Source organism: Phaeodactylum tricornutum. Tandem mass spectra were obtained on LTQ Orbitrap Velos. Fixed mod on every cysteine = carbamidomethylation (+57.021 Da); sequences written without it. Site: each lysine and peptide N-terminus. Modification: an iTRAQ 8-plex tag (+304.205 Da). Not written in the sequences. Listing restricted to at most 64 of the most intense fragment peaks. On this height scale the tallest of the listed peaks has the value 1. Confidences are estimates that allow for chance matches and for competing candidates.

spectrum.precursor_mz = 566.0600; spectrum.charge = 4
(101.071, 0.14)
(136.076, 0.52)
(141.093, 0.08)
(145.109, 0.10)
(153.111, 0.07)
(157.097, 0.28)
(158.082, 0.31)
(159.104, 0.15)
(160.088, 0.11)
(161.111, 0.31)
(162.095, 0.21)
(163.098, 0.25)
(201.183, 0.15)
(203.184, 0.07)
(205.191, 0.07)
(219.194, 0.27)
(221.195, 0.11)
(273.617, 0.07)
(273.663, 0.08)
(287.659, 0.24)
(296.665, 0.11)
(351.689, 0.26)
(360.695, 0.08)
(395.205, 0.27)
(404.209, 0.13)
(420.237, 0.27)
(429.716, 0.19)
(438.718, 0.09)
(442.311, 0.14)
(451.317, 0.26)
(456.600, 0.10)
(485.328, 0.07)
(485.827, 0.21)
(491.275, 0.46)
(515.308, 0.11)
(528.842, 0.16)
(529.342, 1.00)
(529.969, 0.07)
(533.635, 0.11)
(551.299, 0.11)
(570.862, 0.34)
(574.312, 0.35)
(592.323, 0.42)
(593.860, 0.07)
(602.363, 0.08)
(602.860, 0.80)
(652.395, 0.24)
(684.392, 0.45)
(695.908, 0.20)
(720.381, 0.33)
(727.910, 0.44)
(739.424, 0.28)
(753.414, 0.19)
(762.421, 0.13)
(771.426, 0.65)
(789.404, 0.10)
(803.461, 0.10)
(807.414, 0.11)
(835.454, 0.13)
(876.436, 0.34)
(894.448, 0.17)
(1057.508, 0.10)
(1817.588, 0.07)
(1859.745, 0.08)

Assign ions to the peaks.
451.317: y1 | 442.311: y2^2 | 485.827: y3^2 | 529.342: y4^2 | 602.860: y5^2 | 684.392: y6^2 | 456.600: y6^3 | 727.910: y7^2 | 771.426: y8^2 | 835.454: y9^2 | 420.237: b1 | 491.275: b2 | 592.323: b3 | 720.381: b4 | 807.414: b5 | 894.448: b6 | 1057.508: b7 | 570.862: y5-CH4SO^2 | 593.860: y5-H2O^2 | 652.395: y6-CH4SO^2 | 695.908: y7-CH4SO^2 | 739.424: y8-CH4SO^2 | 762.421: y8-H2O^2 | 803.461: y9-CH4SO^2 | 574.312: b3-H2O | 789.404: b5-H2O | 876.436: b6-H2O | 101.071: immonium Q | 136.076: immonium Y

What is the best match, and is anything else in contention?
DATQSSYM[+15.9949]SSKK - confident, 99%

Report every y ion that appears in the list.
y1, y2, y3, y4, y5, y6, y7, y8 and y9.